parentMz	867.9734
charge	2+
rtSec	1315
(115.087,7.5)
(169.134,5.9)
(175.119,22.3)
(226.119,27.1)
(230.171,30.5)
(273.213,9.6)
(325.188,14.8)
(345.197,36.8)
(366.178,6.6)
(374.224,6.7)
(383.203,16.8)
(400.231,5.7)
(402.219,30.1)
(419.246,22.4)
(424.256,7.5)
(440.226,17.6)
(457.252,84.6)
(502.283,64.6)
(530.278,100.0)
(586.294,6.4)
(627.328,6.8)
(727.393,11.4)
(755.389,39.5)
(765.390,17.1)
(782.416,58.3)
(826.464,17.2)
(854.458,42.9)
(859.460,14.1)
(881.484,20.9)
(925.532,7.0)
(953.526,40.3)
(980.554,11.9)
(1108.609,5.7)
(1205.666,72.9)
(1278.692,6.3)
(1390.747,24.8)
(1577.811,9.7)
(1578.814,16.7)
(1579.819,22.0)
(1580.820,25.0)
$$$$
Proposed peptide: [TMT6plex]-DGQPQVVPVEGPQR (prob. 0.99)
Formula: C72[13C]4H124N21[15N]O24
Share of listed intensity explained: 87%
Bonds covered: 11 of 13
Source protein: Tenascin-X (TNXB, P22105)
Location: 1100-1113
Order taken from the database: P8-V9, P12-Q13
Identified fragments: 175.119 -> y1+, 226.119 -> QP internal, 230.171 -> whole tag, 325.188 -> PQV internal, 345.197 -> b1+, 374.224 -> a2+, 383.203 -> y3-NH3+, 400.231 -> y3+, 402.219 -> b2+, 424.256 -> PQVV internal, 440.226 -> y4-NH3+, 457.252 -> y4+, 502.283 -> a3+, 530.278 -> b3+, 586.294 -> y5+, 627.328 -> b4+, 727.393 -> a5+, 755.389 -> b5+, 765.390 -> y7-NH3+, 782.416 -> y7+, 826.464 -> a6+, 854.458 -> b6+, 859.460 -> p-NH3++, 881.484 -> y8+, 925.532 -> a7+, 953.526 -> b7+, 980.554 -> y9+, 1108.609 -> y10+, 1205.666 -> y11+, 1278.692 -> b10+, 1390.747 -> y13+

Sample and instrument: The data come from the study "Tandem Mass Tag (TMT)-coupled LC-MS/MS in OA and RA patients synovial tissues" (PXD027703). Species sampled: Homo sapiens. Recorded for this sample: run type: fraction series; material: synovial tissue; mixed groups: rheumatoid arthritis pools and osteoarthritis pools; extract: high pH reversed-phase peptide fraction. The digest was prepared with trypsin. The spectra come from Q Exactive, and fragmentation was by HCD.